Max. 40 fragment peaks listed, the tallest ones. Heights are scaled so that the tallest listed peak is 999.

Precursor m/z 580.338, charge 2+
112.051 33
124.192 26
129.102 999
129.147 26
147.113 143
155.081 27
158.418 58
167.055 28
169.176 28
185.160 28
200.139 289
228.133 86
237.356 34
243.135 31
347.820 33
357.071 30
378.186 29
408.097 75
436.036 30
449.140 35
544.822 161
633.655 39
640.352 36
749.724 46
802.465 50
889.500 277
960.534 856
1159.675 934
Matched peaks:
129.10,y(1)-H2O
147.11,y(1)
200.14,b(2)
544.82,y(10)^2+
802.47,y(7)
889.50,y(8)
960.53,y(9)
1159.68,p
Best match: AKASAQLETIK - 0.99
Calculated monoisotopic mass: 1158.6608 Da
Protein match: Phosphoenolpyruvate-protein phosphotransferase (ptsI, P08839)
Protein positions: 48-58
Measured neutral mass: 1158.661 Da
Residues the ladder does not order: A5-I10

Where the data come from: Source species: Escherichia coli. The sample: strain: chi1488 (minicell-producing); material: minicells (cell poles); extract: anti-GFP pull-down of MS2-GFP-bound RNA, on-bead tryptic digest. Enzyme used for proteolysis: trypsin. Note that the instrument was Q Exactive Plus. The peak lists were processed by MaxQuant, which moves fragments of known charge to their 1+ m/z.